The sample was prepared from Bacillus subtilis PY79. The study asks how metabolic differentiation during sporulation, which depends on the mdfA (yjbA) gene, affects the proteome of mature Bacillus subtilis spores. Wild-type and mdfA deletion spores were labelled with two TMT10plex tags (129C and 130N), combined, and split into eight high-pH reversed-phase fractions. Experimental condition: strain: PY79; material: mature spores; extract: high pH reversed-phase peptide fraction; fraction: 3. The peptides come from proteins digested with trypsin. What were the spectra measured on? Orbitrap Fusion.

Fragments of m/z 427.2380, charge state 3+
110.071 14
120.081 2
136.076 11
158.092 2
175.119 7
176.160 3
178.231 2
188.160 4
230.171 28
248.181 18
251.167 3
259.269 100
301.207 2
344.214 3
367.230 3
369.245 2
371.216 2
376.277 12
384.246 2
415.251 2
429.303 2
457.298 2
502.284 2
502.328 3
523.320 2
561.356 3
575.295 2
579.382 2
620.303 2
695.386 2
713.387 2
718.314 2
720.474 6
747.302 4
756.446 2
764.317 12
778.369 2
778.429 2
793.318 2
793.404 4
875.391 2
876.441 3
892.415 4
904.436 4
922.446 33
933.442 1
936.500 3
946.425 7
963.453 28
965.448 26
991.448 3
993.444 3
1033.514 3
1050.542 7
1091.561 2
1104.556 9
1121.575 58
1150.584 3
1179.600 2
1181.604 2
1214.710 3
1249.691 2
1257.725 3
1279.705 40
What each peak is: [(376.28, "y1 +K[TMT6plex]"), (778.43, "y5"), (936.50, "y7 +AS"), (344.21, "b1 +[TMT6plex]-N"), (415.25, "b2 +A"), (502.28, "b3 +S"), (904.44, "b7"), (876.44, "a7"), (1279.71, "precursor"), (230.17, "cleaved tag")]
Best candidate: [TMT6plex]-NASPGPEK[TMT6plex] with a sodium ion in place of a proton (+21.982 Da) (unlocalised) - very low; alternatively [TMT6plex]-ANSNNSSK[TMT6plex] - very low
Measured neutral mass: 1278.692 Da